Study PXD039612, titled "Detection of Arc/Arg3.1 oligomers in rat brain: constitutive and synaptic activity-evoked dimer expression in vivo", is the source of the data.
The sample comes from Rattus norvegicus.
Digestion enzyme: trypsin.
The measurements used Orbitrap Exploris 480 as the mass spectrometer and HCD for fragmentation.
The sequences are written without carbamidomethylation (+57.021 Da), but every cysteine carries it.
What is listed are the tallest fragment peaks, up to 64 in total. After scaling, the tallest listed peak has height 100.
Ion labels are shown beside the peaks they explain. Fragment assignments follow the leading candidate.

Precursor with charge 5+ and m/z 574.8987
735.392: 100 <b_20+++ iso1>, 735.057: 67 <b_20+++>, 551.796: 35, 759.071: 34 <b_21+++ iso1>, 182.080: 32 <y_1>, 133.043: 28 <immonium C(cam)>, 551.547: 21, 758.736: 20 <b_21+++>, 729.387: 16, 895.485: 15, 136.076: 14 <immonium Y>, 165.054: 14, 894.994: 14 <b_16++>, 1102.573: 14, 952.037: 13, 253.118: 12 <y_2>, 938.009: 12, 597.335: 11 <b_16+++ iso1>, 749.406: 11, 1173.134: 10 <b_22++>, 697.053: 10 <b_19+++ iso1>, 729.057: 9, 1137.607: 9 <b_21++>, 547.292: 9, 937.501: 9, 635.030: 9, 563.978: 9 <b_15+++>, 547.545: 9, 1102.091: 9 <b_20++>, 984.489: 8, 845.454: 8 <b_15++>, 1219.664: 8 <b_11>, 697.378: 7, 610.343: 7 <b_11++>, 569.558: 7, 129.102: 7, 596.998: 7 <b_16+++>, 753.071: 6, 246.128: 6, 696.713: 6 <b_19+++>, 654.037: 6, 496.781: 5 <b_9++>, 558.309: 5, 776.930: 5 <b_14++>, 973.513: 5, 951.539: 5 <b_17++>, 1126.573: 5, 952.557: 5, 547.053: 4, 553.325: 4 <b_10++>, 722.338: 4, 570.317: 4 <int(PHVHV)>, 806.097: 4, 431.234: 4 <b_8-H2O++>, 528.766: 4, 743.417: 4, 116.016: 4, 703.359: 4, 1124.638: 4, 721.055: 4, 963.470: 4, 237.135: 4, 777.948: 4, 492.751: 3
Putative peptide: NSKPIHTTILNPHVHVIGEDAACIAY - 99%
Elemental formula: C127H200N36O38S; Theoretical neutral mass: 2869.4545 Da; Cleavages seen: 13 of 25; Cleavage: one end was not made by the enzyme; Order taken from the database: N1-I9, P12-V14, G18-E19, C23-I24